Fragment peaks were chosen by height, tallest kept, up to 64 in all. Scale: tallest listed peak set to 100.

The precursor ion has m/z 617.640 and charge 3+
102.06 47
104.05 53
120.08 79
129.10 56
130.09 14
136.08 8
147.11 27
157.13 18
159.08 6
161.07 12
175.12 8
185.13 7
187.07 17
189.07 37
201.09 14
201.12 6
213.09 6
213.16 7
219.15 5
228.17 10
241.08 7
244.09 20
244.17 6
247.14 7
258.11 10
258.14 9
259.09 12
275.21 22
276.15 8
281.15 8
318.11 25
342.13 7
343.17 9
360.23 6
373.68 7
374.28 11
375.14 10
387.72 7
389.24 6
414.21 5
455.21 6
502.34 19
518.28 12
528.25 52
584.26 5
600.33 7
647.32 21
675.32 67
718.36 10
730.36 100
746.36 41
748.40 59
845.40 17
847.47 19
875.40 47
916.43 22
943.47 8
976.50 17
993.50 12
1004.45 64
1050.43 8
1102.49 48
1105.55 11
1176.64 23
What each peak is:
147.11 y1 +K
275.21 y2 +K
374.28 y3 +V
502.34 y4 +Q
748.40 y6 +MN[Deamidated]
847.47 y7 +V
1105.55 y9 +EE
414.21 b3 +RQE
528.25 b4 +N
675.32 b5 +F
746.36 b6 +A
373.68 b6²⁺
875.40 b7 +E
1004.45 b8 +E
129.10 y1-H2O
130.09 y1-NH3
600.33 y5-NH3
647.32 a5
718.36 a6
201.09 internal AE
228.17 internal VK
241.08 internal EE-H2O
244.09 internal EN
258.11 internal QE
259.09 internal EE
375.14 internal MN[Deamidated]Q
102.06 Imm-E
104.05 Imm-M
120.08 Imm-F
Match: RQENFAEEVMN[Deamidated]QVKK, 95%
Mods: deamidation on N11
Elemental formula: C78H127N23O27S
Theoretical neutral mass: 1849.8992 Da
Observed mass: 1849.898 Da

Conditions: Sample source (organism): Bacillus subtilis subsp. subtilis str. 168. Recorded for this sample: strain: 168. Proteolysis: trypsin. MS instrument: Q Exactive.